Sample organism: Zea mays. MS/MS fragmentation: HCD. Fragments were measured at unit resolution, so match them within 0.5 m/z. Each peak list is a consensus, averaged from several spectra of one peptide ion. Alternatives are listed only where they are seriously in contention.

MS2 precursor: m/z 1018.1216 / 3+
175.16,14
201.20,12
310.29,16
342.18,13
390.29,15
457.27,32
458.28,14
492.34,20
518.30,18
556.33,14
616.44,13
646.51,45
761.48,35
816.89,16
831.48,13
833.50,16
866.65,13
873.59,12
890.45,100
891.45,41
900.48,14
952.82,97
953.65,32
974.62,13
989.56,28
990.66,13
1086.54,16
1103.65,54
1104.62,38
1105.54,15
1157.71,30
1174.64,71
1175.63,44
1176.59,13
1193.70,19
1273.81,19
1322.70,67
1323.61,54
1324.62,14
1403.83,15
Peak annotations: 175.16 [y1 +R], 390.29 [y3 +SQ], 518.30 [y4 +Q], 646.51 [y5 +Q], 761.48 [y6 +D], 890.45 [y7 +E], 989.56 [y8 +V], 1104.62 [y9 +N[Deamidated]], 1403.83 [y12 +EVA], 492.34 [b4], 833.50 [b7 +PED], 1193.70 [b11], 1322.70 [b12 +E], 873.59 [y7-NH3], 1086.54 [y9-H2O], 1157.71 [y10-H2O], 891.45 [y7 isotope], 990.66 [y8 isotope], 1323.61 [b12 isotope]
Candidates: {"KESFPEDTSTAEPTEEVAN[Deamidated]VEDQQSQR": "confident"}
Bonds covered: 13 of 26